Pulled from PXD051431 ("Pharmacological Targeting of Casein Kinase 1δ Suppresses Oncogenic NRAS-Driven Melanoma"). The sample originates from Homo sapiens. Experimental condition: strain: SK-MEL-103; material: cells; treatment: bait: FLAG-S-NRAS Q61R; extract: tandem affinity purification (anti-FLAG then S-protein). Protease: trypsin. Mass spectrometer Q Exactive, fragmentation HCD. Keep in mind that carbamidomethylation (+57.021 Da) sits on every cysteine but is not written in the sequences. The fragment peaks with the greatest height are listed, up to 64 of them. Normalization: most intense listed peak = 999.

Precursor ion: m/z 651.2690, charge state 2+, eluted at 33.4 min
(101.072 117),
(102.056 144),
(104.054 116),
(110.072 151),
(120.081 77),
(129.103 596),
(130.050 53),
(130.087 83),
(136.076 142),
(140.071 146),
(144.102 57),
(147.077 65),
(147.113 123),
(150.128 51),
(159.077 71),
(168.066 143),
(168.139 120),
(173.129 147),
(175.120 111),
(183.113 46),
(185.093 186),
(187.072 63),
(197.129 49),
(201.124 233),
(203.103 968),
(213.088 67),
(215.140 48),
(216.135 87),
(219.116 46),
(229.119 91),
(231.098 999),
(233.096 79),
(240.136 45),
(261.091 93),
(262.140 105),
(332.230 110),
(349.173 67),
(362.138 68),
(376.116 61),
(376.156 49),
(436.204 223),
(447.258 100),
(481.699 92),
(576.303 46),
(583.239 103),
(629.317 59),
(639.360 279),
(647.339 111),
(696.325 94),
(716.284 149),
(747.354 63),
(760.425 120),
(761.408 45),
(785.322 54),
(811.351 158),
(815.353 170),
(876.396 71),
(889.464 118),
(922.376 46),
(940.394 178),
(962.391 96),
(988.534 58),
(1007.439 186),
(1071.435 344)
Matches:
1. TEMEDLM[+15.9949]SSKD | 0.99
Modified residues: oxidation on M7
Precursor error: +5.5 ppm
Intensity explained: 46%
Backbone bonds with an ion: 8 of 10
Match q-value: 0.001
Protein match: Myosin-9 (MYH9, P35579)
Observed mass: 1300.523 Da
Specificity: one end was not made by the enzyme
Order taken from the database: T1-E2, K10-D11
Peak labels: [(231.098, "b2"), (203.103, "a2"), (1071.435, "y9"), (436.204, "y4"), (1007.439, "y9-64"), (940.394, "y8"), (811.351, "y7"), (102.056, "immonium E"), (104.054, "immonium M"), (262.140, "y2"), (583.239, "y5"), (696.325, "y6"), (876.396, "y8-64"), (362.138, "b3"), (349.173, "y3"), (213.088, "b2-18"), (747.354, "y7-64"), (376.116, "int MED"), (376.156, "int DLM[+15.9949]"), (922.376, "y8-18")]